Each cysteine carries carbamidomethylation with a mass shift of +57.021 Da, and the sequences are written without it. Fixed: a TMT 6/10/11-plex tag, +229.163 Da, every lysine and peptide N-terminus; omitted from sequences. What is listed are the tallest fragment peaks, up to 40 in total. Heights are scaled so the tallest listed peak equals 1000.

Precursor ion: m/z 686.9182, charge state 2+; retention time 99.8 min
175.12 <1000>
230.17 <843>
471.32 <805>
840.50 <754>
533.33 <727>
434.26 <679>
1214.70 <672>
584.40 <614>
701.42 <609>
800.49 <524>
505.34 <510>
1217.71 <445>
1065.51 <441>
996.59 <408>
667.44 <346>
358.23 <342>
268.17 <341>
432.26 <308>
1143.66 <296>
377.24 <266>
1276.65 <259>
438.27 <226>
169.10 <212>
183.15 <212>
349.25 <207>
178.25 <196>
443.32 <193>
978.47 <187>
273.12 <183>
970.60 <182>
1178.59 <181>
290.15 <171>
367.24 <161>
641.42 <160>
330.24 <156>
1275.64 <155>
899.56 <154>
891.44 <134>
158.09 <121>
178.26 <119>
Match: FGVPAVVAIN[Deamidated]R [very high]
PTMs: deamidation on N10
Chemical formula: C61[13C]4H106N15[15N]O16
Share of listed intensity explained: 57%
Bonds covered: 9 of 10
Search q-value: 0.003
Source protein: Formate--tetrahydrofolate ligase 1 (fhs1, Q251P8)
Location: 370-380
Protein's organism: Desulfitobacterium hafniense
Neutral mass: 1371.822 Da
Order not shown by the fragments: P4-A5
Fragment annotation: {"y1": 175.12, "intact tag": 230.17, "y8": 840.50, "b3": 533.33, "b2": 434.26, "b5": 701.42, "b6": 800.49, "a3": 505.34, "y10": 996.59, "internal VPA": 268.17, "b1": 377.24, "internal PAVVA": 438.27, "internal PA": 169.10, "a1": 349.25, "y2-NH3": 273.12, "b8": 970.60, "y2": 290.15, "internal VPAV": 367.24, "b7": 899.56, "y1-NH3": 158.09}

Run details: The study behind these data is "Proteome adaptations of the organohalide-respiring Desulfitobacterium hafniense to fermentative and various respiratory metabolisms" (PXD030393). Sample: Desulfitobacterium hafniense DCB-2. Recorded for this sample: strain: DCB-2; material: cells; extract: OFF-Gel peptide fraction; fraction: 06. The digesting enzyme was trypsin. Tandem mass spectra were obtained on Orbitrap Fusion Lumos by means of HCD fragmentation.